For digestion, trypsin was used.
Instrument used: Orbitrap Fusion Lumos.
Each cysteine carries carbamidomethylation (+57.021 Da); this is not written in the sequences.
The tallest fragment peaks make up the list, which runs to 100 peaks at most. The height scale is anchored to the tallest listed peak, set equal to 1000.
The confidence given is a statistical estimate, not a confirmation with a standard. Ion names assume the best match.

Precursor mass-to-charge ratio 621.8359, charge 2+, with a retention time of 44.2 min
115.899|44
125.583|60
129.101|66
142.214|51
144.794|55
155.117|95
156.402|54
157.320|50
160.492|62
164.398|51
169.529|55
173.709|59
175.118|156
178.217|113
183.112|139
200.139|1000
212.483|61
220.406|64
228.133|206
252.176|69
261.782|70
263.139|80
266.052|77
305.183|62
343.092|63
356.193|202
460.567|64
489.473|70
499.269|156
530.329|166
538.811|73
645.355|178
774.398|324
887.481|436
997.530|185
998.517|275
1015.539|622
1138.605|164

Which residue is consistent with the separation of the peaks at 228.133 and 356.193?
The separation is 128.060, consistent with glutamine (Q) at residue mass 128.059.

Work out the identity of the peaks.
* 175.12 = y1
* 530.33 = y4
* 645.36 = y5
* 774.40 = y6
* 887.48 = y7
* 1015.54 = y8
* 228.13 = b2
* 356.19 = b3
* 997.53 = y8-H2O
* 998.52 = y8-NH3
* 499.27 = y8-H2O++
* 200.14 = a2

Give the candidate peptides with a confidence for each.
* NIQIEDLLER (confidence 99%)

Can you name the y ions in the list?
y1, y4, y5, y6, y7 and y8.

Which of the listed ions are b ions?
b2 and b3.

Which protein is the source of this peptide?
Polysaccharide biosynthesis protein CapD (Fjoh_0328, A5FN62), residues 244 to 253.